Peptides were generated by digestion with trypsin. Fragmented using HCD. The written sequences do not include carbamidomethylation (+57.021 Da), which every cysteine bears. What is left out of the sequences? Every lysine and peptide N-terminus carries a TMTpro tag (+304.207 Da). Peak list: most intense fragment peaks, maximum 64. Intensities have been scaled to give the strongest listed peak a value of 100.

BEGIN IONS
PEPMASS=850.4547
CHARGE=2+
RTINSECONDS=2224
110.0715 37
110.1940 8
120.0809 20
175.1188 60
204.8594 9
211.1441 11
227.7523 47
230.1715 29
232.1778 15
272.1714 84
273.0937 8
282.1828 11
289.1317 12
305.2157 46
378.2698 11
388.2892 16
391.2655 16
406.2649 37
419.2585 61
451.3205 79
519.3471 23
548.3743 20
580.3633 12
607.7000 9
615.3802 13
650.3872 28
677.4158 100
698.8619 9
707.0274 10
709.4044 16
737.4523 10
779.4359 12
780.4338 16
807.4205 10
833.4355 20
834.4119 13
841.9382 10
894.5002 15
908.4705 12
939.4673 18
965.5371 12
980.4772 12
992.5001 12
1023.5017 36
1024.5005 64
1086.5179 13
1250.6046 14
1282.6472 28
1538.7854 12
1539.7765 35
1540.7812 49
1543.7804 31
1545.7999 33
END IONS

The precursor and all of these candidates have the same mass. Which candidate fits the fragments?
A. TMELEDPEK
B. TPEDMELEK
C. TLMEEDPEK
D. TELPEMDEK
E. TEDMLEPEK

TLMEEDPEK, choice C. b and y ions matched to peaks: 7 for A, 3 for B, 9 for C, 3 for D and 5 for E.

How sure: secure
What each peak is: 305.2157 = intact tag, 378.2698 = a1, 406.2649 = b1, 451.3205 = y1, 519.3471 = b2, 580.3633 = y2, 650.3872 = b3, 677.4158 = y3, 779.4359 = b4, 841.9382 = precursor-NH3++, 908.4705 = b5, 1023.5017 = b6